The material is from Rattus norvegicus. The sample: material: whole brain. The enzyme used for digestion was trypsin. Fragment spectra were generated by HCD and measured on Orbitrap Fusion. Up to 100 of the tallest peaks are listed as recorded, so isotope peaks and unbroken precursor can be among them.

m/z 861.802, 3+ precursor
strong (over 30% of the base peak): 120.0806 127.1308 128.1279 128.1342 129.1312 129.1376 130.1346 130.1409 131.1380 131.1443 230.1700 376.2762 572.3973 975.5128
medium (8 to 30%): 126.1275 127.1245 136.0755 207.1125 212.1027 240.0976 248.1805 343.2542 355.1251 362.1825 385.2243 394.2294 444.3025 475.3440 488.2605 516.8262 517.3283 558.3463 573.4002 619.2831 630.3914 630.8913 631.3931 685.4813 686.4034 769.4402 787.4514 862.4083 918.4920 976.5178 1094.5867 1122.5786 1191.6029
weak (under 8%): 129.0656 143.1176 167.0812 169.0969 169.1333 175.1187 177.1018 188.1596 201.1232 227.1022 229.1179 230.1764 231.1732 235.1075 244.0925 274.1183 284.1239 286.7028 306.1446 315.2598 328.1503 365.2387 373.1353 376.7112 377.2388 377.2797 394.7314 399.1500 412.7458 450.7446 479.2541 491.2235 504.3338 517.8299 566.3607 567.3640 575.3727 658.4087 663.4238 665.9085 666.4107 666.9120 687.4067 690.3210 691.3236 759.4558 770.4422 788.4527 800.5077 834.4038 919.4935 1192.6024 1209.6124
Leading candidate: [+229.1629]-LTNQTMGFSFAVEQDIPVK[+229.1629]
Probability correct: 99%
Modified residues: a TMT 6/10/11-plex tag on the N-terminus and a TMT 6/10/11-plex tag on K19; Monoisotopic mass: 2582.3820 Da; Intensity explained: 74%; Bond coverage: 14 of 18; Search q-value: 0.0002; Measured neutral mass: 2582.384 Da
Peak assignments:
376.28 → y1 +K[+229.1629]
475.34 → y2 +V
572.40 → y3 +P
286.70 → y3++
685.48 → y4 +I
800.51 → y5 +D
343.25 → b1 +[+229.1629]-L
444.30 → b2 +T
558.35 → b3 +N
686.40 → b4 +Q
787.45 → b5 +T
918.49 → b6 +M
975.51 → b7 +G
1122.58 → b8 +F
1209.61 → b9 +S
769.44 → b5-H2O
1191.60 → b9-H2O
315.26 → a1
658.41 → a4
759.46 → a5
1094.59 → a8
201.12 → internal VE-CO
207.11 → internal FS-CO
229.12 → internal VE
235.11 → internal FS
244.09 → internal QD
306.14 → internal SFA
355.13 → internal EQD-H2O
373.14 → internal EQD
120.08 → imm F
230.17 → whole tag
126.13 → tag reporter
127.12 → tag reporter
127.13 → tag reporter
128.13 → tag reporter
128.13 → tag reporter
129.13 → tag reporter
129.14 → tag reporter
130.13 → tag reporter
130.14 → tag reporter
131.14 → tag reporter
131.14 → tag reporter
231.17 → whole tag isotope
377.28 → y1 isotope
573.40 → y3 isotope
687.41 → b4 isotope
770.44 → b5-H2O isotope
788.45 → b5 isotope
919.49 → b6 isotope
976.52 → b7 isotope
1192.60 → b9-H2O isotope